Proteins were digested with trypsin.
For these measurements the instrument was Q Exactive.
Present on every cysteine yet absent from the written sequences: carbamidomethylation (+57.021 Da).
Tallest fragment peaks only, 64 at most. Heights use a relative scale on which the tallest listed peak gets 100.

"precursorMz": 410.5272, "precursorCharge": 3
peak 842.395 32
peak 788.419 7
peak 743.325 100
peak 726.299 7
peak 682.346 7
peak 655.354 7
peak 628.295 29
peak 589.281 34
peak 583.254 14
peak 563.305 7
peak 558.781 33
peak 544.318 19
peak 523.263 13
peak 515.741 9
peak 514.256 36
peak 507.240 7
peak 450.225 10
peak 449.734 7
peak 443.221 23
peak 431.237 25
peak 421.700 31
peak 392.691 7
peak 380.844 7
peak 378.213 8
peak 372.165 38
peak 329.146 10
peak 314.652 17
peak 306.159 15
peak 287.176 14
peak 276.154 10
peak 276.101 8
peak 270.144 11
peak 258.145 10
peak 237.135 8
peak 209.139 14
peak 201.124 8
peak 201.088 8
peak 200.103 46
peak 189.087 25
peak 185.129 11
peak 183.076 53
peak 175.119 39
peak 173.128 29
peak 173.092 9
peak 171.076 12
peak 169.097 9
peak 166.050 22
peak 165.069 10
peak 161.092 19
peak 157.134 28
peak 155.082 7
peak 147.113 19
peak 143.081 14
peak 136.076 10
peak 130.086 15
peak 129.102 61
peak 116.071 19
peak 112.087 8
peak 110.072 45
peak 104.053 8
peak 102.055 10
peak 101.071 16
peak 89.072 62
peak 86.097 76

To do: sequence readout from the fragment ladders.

Precursor neutral mass is 1228.560 Da (m/z 410.5272, charge state 3+).

y series, read from the C-terminus, beginning at water plus a proton (19.018):
y1 175.119: +156.101 = R
y2 306.159: +131.040 = M
y3 443.221: +137.062 = H
y4 514.256: +71.035 = A
y5 628.295: +114.039 = N
y6 743.325: +115.030 = D
y7 842.395: +99.070 = V
Beyond the last y ion, up to the whole peptide (MH+): 387.17 = a gap, not read here

The steps fix (387.17 Da)VDNAHMR, where a mass stands for residues that they leave open.

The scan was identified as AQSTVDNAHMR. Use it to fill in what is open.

387.17 Da is AQST, whose residues add up to 387.175.
Its calculated mass is 1228.562 Da, and the precursor gives 1228.560.

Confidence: 99%
Fragment matches: y6 = 743.33, b2-NH3 = 183.08, b2 = 200.10, Imm-H = 110.07, y1 = 175.12, y6^2+ = 372.17, y4 = 514.26, y7 = 842.40, y7^2+ = 421.70, y5 = 628.30, y3 = 443.22, y5^2+ = 314.65, Imm-Q = 101.07, y2 = 306.16, int(VDN) = 329.15, y9^2+ = 515.74, Imm-M = 104.05, Imm-R-NH3 = 112.09, y6-NH3 = 726.30